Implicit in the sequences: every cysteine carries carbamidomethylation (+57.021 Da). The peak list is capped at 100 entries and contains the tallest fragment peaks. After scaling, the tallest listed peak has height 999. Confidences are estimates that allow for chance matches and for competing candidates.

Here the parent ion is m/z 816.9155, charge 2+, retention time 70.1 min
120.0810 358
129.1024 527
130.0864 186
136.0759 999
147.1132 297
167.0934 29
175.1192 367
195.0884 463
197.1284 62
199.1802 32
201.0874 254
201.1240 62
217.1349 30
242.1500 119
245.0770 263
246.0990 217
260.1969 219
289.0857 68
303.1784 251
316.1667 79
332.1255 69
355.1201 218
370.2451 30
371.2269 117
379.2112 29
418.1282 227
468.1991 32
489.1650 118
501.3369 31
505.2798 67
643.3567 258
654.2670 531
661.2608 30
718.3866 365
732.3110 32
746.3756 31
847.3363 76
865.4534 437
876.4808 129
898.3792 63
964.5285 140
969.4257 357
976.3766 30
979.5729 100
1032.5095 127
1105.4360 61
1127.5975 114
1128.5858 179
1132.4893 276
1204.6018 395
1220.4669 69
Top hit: HGCLGEPFAYLQIK
Conf.: 0.99
Could also be: none in contention
PTMs: only the fixed ones | Molecular formula: C75H113N19O20S | Calculated monoisotopic mass: 1631.8130 Da | Precursor mass error: +2.1 ppm | Bonds covered: 9 of 13 | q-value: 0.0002 | Observed mass: 1631.816 Da
Peaks accounted for: {"120.0810": "imm(F)", "129.1024": "y1-H2O", "130.0864": "y1-NH3", "136.0759": "imm(Y)", "147.1132": "y1", "167.0934": "a2", "195.0884": "b2", "242.1500": "int. LQ", "260.1969": "y2", "316.1667": "int. PFA", "355.1201": "b3", "370.2451": "y3-H2O", "371.2269": "y3-NH3", "468.1991": "b4", "501.3369": "y4", "654.2670": "b6", "898.3792": "b8", "969.4257": "b9", "979.5729": "y8", "1132.4893": "b10"}
Probable co-eluting peptide: SFHSMAADEENVYVFGGVSATAR, charge 3, m/z 815.71; its peaks: y1 175.1192, y8 718.3866, b7 732.3110, b8 847.3363, y9 865.4534, y10 964.5285

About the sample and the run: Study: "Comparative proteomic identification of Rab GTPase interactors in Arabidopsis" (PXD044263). The sample is from Arabidopsis thaliana. Sample details: strain: Col-0; material: roots; treatment: naphthyl acetic acid; dose: 5 µM; time: 3 days after treatment (17 days growth); medium: 0.3x Murashige and Skoog, 1% sucrose, liquid; extract: anti-GFP co-immunoprecipitation of crosslinked microsomes. Proteolysis: trypsin. MS/MS acquired on Q Exactive.